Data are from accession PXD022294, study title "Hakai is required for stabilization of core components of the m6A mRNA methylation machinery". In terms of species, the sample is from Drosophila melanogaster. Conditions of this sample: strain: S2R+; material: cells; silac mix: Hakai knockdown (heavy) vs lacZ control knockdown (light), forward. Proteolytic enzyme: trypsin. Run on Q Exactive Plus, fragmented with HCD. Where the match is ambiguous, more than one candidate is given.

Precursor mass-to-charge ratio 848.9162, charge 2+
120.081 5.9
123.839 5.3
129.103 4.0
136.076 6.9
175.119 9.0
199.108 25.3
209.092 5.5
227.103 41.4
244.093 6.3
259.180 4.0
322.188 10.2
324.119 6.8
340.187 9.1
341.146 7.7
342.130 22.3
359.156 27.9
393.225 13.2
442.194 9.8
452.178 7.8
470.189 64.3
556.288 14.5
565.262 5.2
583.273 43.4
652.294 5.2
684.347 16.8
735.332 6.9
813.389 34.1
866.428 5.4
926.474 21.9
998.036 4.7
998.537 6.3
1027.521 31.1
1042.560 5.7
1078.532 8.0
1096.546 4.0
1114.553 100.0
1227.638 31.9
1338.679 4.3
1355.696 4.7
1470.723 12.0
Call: [Delta:H(2)C(2)]-EADQLSTLEQYAFR
Estimated confidence: fairly high, 85%
Calculated mass: 1695.8104 Da
Precursor mass error: +4.4 ppm
Bonds covered: 12 of 13
Residues whose order the peaks leave open: E1-A2
Identified fragments:
| m/z | ion |
|---|---|
| 120.081 | imm. F |
| 136.076 | imm. Y |
| 175.119 | y1 |
| 199.108 | a2 |
| 209.092 | b2-18 |
| 227.103 | b2 |
| 244.093 | int(DQ) |
| 322.188 | y2 |
| 324.119 | b3-18 |
| 342.130 | b3 |
| 393.225 | y3 |
| 442.194 | a4 |
| 452.178 | b4-18 |
| 470.189 | b4 |
| 556.288 | y4 |
| 565.262 | b5-18 |
| 583.273 | b5 |
| 652.294 | b6-18 |
| 684.347 | y5 |
| 813.389 | y6 |
| 866.428 | b8-18 |
| 926.474 | y7 |
| 1027.521 | y8 |
| 1096.546 | y9-18 |
| 1114.553 | y9 |
| 1227.638 | y10 |
| 1338.679 | y11-17 |
| 1355.696 | y11 |
| 1470.723 | y12 |